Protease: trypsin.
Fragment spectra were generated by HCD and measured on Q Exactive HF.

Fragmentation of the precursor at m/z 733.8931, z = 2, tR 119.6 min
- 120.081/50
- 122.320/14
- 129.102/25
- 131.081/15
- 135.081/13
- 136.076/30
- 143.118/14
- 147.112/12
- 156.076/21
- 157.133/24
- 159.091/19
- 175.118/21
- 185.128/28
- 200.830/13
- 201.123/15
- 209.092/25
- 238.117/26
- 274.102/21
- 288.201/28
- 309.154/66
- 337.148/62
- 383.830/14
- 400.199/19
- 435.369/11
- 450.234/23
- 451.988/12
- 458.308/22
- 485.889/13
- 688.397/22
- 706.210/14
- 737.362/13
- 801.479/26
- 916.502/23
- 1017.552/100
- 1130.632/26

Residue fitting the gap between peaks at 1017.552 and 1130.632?
The peaks are 113.080 apart, matching leucine or isoleucine (L/I) with residue mass 113.084.

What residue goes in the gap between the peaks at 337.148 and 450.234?
They sit 113.086 apart, and that matches leucine or isoleucine (L/I) (residue mass 113.084).

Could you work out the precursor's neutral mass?
Neutral mass = 2 × (m/z − 1.00728) = 1465.772 Da.

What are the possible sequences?
[Gln->pyro-Glu]-QPGAITDLTEAVLR
How sure: 0.99

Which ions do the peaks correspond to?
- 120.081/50 ?
- 122.320/14 ?
- 129.102/25 ?
- 131.081/15 ?
- 135.081/13 ?
- 136.076/30 ?
- 143.118/14 ?
- 147.112/12 ?
- 156.076/21 ?
- 157.133/24 AI-CO internal
- 159.091/19 ?
- 175.118/21 y1
- 185.128/28 AI internal
- 200.830/13 ?
- 201.123/15 ?
- 209.092/25 b2
- 238.117/26 a3
- 274.102/21 ?
- 288.201/28 y2
- 309.154/66 a4
- 337.148/62 b4
- 383.830/14 ?
- 400.199/19 ?
- 435.369/11 ?
- 450.234/23 b5
- 451.988/12 ?
- 458.308/22 y4
- 485.889/13 ?
- 688.397/22 y6
- 706.210/14 ?
- 737.362/13 ?
- 801.479/26 y7
- 916.502/23 y8
- 1017.552/100 y9
- 1130.632/26 y10

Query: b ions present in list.
b2, b4 and b5.